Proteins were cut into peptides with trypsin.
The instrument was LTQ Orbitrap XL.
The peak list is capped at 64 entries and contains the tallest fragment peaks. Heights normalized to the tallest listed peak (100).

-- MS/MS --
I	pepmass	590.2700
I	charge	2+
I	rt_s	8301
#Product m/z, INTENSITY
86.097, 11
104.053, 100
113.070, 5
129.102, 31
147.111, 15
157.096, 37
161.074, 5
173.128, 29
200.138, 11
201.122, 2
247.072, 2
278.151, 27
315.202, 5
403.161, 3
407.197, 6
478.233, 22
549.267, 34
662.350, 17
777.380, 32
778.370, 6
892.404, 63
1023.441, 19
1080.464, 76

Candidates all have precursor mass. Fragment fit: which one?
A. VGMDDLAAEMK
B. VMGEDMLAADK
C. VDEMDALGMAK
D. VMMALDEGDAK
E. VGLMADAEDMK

A
Matched ions (b and y): 12 for A, 3 for B, 2 for C, 2 for D and 5 for E.

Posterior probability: 0.99
Fragment matches: 86.097 -> L/I immonium, 104.053 -> M immonium, 129.102 -> a2, 147.111 -> y1, 157.096 -> b2, 247.072 -> internal-MD, 278.151 -> y2, 403.161 -> b4, 407.197 -> y3, 478.233 -> y4, 549.267 -> y5, 662.350 -> y6, 777.380 -> y7, 892.404 -> y8, 1023.441 -> y9, 1080.464 -> y10